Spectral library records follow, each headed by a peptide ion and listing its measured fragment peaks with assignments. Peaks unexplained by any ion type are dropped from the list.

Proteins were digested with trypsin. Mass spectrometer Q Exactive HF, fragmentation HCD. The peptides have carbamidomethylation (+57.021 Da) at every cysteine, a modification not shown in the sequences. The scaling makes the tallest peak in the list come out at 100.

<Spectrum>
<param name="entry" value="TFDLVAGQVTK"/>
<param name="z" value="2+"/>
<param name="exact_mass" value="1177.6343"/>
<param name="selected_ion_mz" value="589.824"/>
<mz>120.081 129.102 147.112 186.087 201.123 221.128 229.118 248.159 249.123 257.124 263.103 328.189 346.137 347.229 356.191 364.150 376.188 399.224 449.237 477.235 532.310 603.345 702.416 815.499 930.529</mz>
<rel_int>20 6 6 6 9 100 8 14 25 11 9 8 4 10 7 51 4 6 5 5 28 52 27 14 37</rel_int>
<ann>"immonium F" "y1-H2O" "y1" "int. GQ" "int. VT" "a2" "int. DL" "y2" "b2" "int. AGQ" "int. FD" "int. DLV" "b3-H2O" "y3" "int. VAGQ" "b3" "int. FDL" "int. DLVA" "a4" "b4" "y5" "y6" "y7" "y8" "y9"</ann>
</Spectrum>
Reliability: 99%

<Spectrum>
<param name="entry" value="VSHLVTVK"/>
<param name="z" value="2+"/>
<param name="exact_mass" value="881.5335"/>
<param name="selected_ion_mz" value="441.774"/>
<mz>129.103 130.086 147.113 159.113 183.113 201.123 225.098 246.181 251.149 306.159 324.168 338.182 347.230 348.724 392.240 433.256 437.253 446.299 559.382 619.359 637.365 696.444 783.465</mz>
<rel_int>70 68 100 16 11 29 31 14 13 13 27 21 16 82 57 14 24 24 56 31 12 22 20</rel_int>
<ann>"y1-H2O" "y1-NH3" "y1" "a2" "int. VT-H2O" "int. VT" "int. SH" "y2" "int. HL" "b3-H2O" "b3" "int. SHL" "y3" "y6++" "y7++" "p-NH3++" "b4" "y4" "y5" "b6-H2O" "b6" "y6" "y7"</ann>
</Spectrum>
Reliability: 99%